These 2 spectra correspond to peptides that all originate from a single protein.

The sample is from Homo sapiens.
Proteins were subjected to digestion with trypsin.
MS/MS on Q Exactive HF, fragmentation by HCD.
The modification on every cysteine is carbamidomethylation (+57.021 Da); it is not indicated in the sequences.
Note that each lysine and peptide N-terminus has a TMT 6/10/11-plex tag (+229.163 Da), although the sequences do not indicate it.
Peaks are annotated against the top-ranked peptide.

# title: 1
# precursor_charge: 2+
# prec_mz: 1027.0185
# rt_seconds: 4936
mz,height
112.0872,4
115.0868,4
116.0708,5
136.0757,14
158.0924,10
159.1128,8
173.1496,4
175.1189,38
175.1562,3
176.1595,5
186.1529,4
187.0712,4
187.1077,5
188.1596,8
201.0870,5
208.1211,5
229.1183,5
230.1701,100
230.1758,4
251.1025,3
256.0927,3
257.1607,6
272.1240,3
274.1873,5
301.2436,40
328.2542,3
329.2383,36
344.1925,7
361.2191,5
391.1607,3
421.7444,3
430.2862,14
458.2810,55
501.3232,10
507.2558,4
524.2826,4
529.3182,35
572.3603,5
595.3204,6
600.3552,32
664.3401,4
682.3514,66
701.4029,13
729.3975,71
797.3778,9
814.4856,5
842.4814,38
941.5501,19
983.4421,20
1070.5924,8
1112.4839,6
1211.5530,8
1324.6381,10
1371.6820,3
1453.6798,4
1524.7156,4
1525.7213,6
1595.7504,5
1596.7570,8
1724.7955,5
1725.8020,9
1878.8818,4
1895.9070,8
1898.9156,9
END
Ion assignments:
* 112.0872 = immonium R-NH3
* 136.0757 = immonium Y
* 158.0924 = y1-NH3
* 159.1128 = int SV-CO
* 175.1189 = y1
* 187.0712 = int EG
* 187.1077 = int SV
* 201.0870 = int EA
* 229.1183 = int VE
* 230.1701 = whole tag
* 251.1025 = int YS
* 257.1607 = y2-NH3
* 272.1240 = int EAA
* 274.1873 = y2
* 301.2436 = a1
* 329.2383 = b1
* 344.1925 = y3-NH3
* 361.2191 = y3
* 430.2862 = a2
* 458.2810 = b2
* 501.3232 = a3
* 507.2558 = y4-NH3
* 524.2826 = y4
* 529.3182 = b3
* 572.3603 = a4
* 595.3204 = y5
* 600.3552 = b4
* 664.3401 = y6-H2O
* 682.3514 = y6
* 701.4029 = a5
* 729.3975 = b5
* 797.3778 = y7
* 814.4856 = a6
* 842.4814 = b6
* 941.5501 = b7
* 983.4421 = y9
* 1070.5924 = b8
* 1112.4839 = y10
* 1211.5530 = y11
* 1324.6381 = y12
* 1371.6820 = b11
* 1453.6798 = y13
* 1524.7156 = y14
* 1525.7213 = y14 13C
* 1595.7504 = y15
* 1596.7570 = y15 13C
* 1724.7955 = y16
* 1725.8020 = y16 13C
Proposed sequence: VEAAEIVEGEDSAYSVR 0.99

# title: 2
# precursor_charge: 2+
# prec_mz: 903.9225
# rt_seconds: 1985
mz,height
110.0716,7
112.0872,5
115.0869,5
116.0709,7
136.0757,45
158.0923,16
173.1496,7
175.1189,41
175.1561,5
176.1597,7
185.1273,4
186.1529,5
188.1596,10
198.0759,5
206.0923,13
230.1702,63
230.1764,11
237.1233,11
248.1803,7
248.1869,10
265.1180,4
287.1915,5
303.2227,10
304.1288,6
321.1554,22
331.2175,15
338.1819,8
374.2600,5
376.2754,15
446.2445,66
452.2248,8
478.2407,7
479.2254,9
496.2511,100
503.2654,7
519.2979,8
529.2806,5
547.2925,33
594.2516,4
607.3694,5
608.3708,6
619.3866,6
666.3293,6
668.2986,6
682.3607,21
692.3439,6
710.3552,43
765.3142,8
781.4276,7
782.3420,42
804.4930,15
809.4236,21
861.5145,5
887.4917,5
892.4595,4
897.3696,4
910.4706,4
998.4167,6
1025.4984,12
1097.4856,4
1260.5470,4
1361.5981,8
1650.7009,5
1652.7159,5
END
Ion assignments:
* 112.0872 = immonium R-NH3
* 136.0757 = immonium Y
* 158.0923 = y1-NH3
* 175.1189 = y1
* 230.1702 = whole tag
* 237.1233 = int TY-CO
* 265.1180 = int TY
* 303.2227 = a1
* 321.1554 = y2-NH3
* 331.2175 = b1
* 338.1819 = y2
* 446.2445 = b2
* 478.2407 = y4-H2O
* 479.2254 = y4-NH3
* 496.2511 = y4
* 519.2979 = a3
* 529.2806 = b3-H2O
* 547.2925 = b3
* 594.2516 = y5-NH3
* 668.2986 = y6
* 682.3607 = a4
* 692.3439 = b4-H2O
* 710.3552 = b4
* 765.3142 = y7-NH3
* 781.4276 = a5
* 782.3420 = y7
* 809.4236 = b5
* 892.4595 = b6-H2O
* 897.3696 = y8
* 910.4706 = b6
* 998.4167 = y9
* 1025.4984 = b7
* 1097.4856 = y10
* 1260.5470 = y11
* 1361.5981 = y12
Proposed sequence: TDTYVTDNGDGTYR 0.99

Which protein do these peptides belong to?
Filamin-C (FLNC, Q14315).